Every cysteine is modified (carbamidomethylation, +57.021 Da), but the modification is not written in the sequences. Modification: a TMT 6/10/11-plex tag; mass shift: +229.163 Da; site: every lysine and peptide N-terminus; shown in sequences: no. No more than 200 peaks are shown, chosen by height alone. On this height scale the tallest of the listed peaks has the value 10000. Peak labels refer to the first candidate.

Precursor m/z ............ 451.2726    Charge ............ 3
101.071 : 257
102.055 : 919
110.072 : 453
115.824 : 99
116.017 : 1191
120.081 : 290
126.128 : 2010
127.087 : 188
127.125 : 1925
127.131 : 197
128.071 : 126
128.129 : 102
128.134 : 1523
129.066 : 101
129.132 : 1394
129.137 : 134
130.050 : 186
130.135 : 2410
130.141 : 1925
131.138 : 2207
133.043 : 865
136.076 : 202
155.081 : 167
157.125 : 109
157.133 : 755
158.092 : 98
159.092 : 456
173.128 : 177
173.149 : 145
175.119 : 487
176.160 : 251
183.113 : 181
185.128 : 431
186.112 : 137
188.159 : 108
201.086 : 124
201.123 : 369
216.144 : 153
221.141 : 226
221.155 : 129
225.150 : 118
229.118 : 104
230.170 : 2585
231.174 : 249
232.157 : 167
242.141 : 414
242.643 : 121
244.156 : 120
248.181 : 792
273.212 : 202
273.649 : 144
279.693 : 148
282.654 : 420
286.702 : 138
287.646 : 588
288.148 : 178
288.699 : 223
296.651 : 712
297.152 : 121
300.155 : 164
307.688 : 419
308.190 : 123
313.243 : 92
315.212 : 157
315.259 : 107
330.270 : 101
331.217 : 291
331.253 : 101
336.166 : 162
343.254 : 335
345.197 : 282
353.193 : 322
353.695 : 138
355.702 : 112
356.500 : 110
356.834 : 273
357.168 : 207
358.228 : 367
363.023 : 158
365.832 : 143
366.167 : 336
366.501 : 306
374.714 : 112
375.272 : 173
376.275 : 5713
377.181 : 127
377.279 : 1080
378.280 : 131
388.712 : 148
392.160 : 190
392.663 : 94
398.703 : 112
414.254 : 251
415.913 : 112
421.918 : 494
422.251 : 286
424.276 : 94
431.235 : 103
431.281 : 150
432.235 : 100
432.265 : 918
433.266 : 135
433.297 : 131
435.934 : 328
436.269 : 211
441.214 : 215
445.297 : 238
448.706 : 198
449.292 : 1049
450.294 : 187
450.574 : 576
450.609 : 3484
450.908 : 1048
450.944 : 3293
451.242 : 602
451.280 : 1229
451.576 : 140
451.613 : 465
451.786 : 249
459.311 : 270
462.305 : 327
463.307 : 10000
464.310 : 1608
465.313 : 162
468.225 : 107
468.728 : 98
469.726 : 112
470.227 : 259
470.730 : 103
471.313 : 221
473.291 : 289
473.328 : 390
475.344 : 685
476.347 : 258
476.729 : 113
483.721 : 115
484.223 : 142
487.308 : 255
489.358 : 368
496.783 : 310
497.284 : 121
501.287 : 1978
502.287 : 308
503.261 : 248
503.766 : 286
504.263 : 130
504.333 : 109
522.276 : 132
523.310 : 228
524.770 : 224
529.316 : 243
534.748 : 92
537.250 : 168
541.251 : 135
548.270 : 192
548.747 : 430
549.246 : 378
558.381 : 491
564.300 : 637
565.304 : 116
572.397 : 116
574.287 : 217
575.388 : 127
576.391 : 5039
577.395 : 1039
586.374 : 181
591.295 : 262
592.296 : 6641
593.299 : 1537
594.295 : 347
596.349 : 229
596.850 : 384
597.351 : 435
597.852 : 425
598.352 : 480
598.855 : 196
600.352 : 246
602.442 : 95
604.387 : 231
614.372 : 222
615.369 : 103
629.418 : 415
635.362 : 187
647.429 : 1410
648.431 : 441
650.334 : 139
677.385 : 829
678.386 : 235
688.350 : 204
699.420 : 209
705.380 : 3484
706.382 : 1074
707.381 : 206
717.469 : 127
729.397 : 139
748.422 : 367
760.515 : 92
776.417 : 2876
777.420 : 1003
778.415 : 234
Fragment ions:
| m/z | ion |
|---|---|
| 126.128 | tag reporter |
| 127.125 | tag reporter |
| 127.131 | tag reporter |
| 128.129 | tag reporter |
| 128.134 | tag reporter |
| 129.132 | tag reporter |
| 129.137 | tag reporter |
| 130.135 | tag reporter |
| 130.141 | tag reporter |
| 131.138 | tag reporter |
| 133.043 | immonium C(cam) |
| 157.133 | internal LA-CO |
| 173.128 | internal LS-CO |
| 183.113 | internal LS-H2O |
| 185.128 | internal LA |
| 201.123 | internal LS |
| 230.170 | tag ion |
| 231.174 | tag ion 13C |
| 232.157 | y2(2+) |
| 279.693 | y3-H2O(2+) |
| 288.699 | y3(2+) |
| 315.212 | y4-H2O(2+) |
| 331.217 | b1 |
| 376.275 | y1 |
| 377.279 | y1 13C |
| 378.280 | y1 13C2 |
| 414.254 | b2-H2O |
| 432.265 | b2 |
| 433.266 | b2 13C |
| 445.297 | y2-H2O |
| 463.307 | y2 |
| 464.310 | y2 13C |
| 465.313 | y2 13C2 |
| 558.381 | y3-H2O |
| 564.300 | a3 |
| 565.304 | a3 13C |
| 574.287 | b3-H2O |
| 576.391 | y3 |
| 577.395 | y3 13C |
| 592.296 | b3 |
| 593.299 | b3 13C |
| 629.418 | y4-H2O |
| 647.429 | y4 |
| 648.431 | y4 13C |
| 677.385 | a4 |
| 678.386 | a4 13C |
| 705.380 | b4 |
| 706.382 | b4 13C |
| 707.381 | b4 13C2 |
| 748.422 | a5 |
| 760.515 | y5 |
| 776.417 | b5 |
| 777.420 | b5 13C |
Proposed sequence: TTCLALSK
Conf.: 99%
Molecular formula: C53[13C]8H108N12[15N]2O17S | Error: +1.0 ppm | Cleavages seen: 7 of 7 | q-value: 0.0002 | Precursor neutral mass: 1350.796 Da

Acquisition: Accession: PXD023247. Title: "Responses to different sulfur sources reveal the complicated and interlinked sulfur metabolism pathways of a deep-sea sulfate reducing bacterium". The biological material was derived from Oceanidesulfovibrio marinus. Conditions of this sample: run type: fraction series; strain: CS1; material: cells. The digestion used trypsin. Peptides were fragmented with HCD and the spectra were recorded on Q Exactive Plus.